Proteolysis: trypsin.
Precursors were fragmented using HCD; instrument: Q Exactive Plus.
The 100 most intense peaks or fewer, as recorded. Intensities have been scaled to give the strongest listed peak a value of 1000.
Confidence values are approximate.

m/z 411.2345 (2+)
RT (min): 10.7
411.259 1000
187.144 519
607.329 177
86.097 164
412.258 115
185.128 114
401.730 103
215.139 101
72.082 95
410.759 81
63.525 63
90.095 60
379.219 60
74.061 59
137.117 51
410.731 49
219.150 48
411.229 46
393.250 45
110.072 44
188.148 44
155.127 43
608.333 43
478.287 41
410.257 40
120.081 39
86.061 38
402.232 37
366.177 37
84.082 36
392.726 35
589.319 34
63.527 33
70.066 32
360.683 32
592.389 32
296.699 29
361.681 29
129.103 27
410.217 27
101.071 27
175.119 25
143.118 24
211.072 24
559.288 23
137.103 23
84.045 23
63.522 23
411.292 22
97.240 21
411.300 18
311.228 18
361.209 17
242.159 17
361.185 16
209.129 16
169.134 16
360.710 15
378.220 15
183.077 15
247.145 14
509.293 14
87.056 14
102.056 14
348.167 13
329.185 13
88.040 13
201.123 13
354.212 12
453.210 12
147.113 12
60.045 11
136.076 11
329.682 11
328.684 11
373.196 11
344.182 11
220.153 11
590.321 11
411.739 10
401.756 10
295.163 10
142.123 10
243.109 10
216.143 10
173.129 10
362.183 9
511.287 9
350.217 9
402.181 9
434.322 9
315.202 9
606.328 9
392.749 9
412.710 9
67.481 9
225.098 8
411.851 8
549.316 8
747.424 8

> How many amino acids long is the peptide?
The peptide is 7 residues long.

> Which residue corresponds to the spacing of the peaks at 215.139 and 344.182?
The residue matching the gap of 129.043 is glutamate (E), residue mass 129.043.

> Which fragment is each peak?
155.127,y1 +K[Label:13C(6)15N(2)]
242.159,y2 +S
379.219,y3 +H
478.287,y4 +V
607.329,y5 +E
360.710,y6²⁺ +I
215.139,b2 +TI
344.182,b3 +E
137.117,y1-H2O
361.209,y3-H2O
589.319,y5-H2O
295.163,y5-H2O²⁺
74.061,a1
187.144,a2
225.098,int HS
348.167,int EVH-H2O
366.177,int EVH
453.210,int EVHS
60.045,imm S
72.082,imm V
84.045,imm E-H2O
86.097,imm L/I
102.056,imm E
110.072,imm H
188.148,a2 M+1
216.143,b2 M+1
590.321,y5-H2O M+1
608.333,y5 M+1

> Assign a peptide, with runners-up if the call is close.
{"TIEVHSK[Label:13C(6)15N(2)]": "confident"}

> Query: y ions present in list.
y1, y2, y3, y4, y5 and y6.

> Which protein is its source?
WD repeat-containing protein 55 homolog (CG14722, Q8T088), residues 195 to 201.

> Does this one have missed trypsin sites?
No, none.